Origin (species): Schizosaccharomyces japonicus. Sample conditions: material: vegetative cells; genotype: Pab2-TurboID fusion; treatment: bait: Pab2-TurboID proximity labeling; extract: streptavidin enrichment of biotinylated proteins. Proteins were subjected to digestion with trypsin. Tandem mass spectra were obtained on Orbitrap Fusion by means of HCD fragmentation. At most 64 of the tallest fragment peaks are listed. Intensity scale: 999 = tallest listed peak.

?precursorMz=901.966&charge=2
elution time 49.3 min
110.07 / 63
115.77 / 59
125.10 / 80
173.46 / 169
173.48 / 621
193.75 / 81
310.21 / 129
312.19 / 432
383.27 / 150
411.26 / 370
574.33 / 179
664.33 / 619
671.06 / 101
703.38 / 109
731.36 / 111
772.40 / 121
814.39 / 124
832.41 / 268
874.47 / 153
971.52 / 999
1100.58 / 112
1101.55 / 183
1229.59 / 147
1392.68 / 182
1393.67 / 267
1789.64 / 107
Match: TPLVYEEPPIPFSGEK
Reliability: 0.90
Mods: none
Formula: C85H127N17O26
Bond coverage: 7 of 15
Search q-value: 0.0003
From protein: Pho88 family protein (snd302, B6JYW1)
Residues: 61-76
Observed mass: 1801.917 Da
Explained peaks: PLV internal at 310.21, b3 at 312.19, a4 at 383.27, b4 at 411.26, b5 at 574.33, y6 at 664.33, b6 at 703.38, PLVYEE internal at 731.36, b7-18 at 814.39, b7 at 832.41, y8 at 874.47, y9 at 971.52, y10 at 1100.58, y11 at 1229.59, y12 at 1392.68